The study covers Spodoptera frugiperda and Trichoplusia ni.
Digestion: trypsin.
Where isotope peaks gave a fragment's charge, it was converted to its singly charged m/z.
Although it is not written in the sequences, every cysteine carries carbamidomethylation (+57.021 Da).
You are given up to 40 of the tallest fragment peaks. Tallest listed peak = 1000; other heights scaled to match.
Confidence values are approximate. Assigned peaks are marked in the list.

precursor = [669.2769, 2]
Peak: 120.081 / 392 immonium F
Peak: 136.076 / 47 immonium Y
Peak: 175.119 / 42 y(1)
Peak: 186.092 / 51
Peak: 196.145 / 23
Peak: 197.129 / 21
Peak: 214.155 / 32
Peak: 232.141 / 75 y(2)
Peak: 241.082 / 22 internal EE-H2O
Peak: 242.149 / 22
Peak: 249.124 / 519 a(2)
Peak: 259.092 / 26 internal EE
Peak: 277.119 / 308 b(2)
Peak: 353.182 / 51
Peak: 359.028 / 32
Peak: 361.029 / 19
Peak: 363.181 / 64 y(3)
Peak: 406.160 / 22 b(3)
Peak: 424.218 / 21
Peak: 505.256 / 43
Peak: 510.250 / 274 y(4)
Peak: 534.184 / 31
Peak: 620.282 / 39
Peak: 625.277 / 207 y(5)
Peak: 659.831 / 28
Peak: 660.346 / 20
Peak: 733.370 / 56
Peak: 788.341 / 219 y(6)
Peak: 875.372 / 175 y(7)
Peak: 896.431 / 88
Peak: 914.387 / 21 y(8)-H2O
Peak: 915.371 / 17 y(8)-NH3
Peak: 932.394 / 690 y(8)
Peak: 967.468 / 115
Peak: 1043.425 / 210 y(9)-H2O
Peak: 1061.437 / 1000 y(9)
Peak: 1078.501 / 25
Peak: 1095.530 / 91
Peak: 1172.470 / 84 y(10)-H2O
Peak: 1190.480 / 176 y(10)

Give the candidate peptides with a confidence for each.
1. FEEGSYDFMGR (confident, 99%)

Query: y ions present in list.
y1, y2, y3, y4, y5, y6, y7, y8, y9 and y10.

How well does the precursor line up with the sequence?
The calculated m/z is 669.2770, so the error is -0.1 ppm.